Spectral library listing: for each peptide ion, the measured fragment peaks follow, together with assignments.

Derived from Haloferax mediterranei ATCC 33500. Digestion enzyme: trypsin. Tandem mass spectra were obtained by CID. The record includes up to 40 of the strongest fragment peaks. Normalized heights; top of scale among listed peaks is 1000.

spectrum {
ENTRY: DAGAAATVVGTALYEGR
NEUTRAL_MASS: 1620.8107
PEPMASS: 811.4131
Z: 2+
# Mass Intensity label
136.075 308 Imm-Y
232.141 443 y(2)
244.092 320 b(3)
315.132 696 b(4)
315.160 281
342.176 247
386.167 494 b(5)
387.158 281
430.195 233
441.206 240
457.205 379 b(6)
510.163 306
524.243 337 y(4)
541.244 321
558.251 454 b(7)
596.338 324
637.331 479 y(5)
639.310 854 b(8)-H2O
657.326 316 b(8)
659.410 252
685.706 232
693.788 247
698.492 312
708.364 402 y(6)
709.504 346
716.596 276
720.362 299
739.365 229
743.988 276
756.385 403 b(9)
761.346 253
767.890 380
776.363 271
802.402 285 p-H2O^2+
805.965 380
809.415 899 y(7)
866.435 1000 y(8)
965.500 844 y(9)
1064.567 319 y(10)
1236.661 313 y(12)
}
Confidence: confident, 99%

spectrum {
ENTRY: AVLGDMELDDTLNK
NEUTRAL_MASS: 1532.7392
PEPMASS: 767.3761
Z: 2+
# Mass Intensity label
72.080 257 Imm-V
86.095 984 Imm-L/I
129.104 115
143.116 716 a(2)
147.112 145 y(1)
171.112 1000 b(2)
230.148 94
239.171 98
242.150 120
261.153 492 y(2)
284.196 277 b(3)
285.206 185
286.141 229
341.174 304
360.194 87
374.233 183 y(3)
409.164 104
416.181 102
456.223 172
470.205 96
500.213 131
504.151 114
531.709 136
546.229 133
587.279 106 b(6)
590.306 114 y(5)
597.754 120
673.301 182 y(12)-H2O^2+
682.318 951 y(12)^2+
705.339 231 y(6)
758.362 181 p-H2O^2+
759.349 94
818.410 191 y(7)
829.403 118 b(8)
947.455 150 y(8)
948.471 113
1078.520 231 y(9)
1193.538 123 y(10)
1250.539 458 y(11)
1363.622 230 y(12)
}
Confidence: confident, 99%